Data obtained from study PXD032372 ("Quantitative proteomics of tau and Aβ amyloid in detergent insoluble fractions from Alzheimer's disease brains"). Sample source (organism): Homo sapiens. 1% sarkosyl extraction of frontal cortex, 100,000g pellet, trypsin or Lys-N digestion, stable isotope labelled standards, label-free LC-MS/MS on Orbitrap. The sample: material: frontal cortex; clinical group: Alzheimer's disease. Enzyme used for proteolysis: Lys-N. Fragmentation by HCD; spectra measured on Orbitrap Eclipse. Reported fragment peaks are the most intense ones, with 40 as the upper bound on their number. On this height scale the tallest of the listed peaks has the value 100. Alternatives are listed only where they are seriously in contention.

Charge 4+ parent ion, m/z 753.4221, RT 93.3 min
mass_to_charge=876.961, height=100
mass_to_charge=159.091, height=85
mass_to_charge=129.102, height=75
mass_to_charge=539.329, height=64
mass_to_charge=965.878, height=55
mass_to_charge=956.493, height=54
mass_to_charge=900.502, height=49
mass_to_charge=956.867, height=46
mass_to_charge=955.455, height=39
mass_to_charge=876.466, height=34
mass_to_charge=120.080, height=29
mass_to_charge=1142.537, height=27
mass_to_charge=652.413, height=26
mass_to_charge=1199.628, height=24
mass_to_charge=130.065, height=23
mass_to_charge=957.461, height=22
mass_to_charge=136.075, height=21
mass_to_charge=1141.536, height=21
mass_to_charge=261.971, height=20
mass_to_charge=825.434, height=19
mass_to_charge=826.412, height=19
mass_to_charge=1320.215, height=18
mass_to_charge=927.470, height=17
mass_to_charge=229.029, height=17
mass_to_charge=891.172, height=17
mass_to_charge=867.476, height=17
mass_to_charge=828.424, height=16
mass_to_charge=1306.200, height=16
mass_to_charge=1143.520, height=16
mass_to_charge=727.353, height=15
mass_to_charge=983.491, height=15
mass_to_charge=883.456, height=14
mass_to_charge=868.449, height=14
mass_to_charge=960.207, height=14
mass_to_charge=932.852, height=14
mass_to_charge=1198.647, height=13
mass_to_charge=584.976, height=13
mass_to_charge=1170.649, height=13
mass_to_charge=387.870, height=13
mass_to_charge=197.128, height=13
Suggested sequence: KKGDVVIVLTGWRPGSGFTNTMRVVPVP (toss-up)
Assigned peaks:
  120.080 immonium F
  129.102 b2^2
  159.091 immonium W
  197.128 y2-18
  867.476 b24^3
  900.502 b25^3
  932.852 b26^3
  965.878 b27^3
Probably mixed in: KNSSYFVEWIPNNVKTAVC[Carbamidomethyl]DIPPRGL, charge 4, m/z 751.89; its peaks: y5 539.329, y6 652.413, b7 826.412, y8 927.470, b8 955.455, b9 1141.536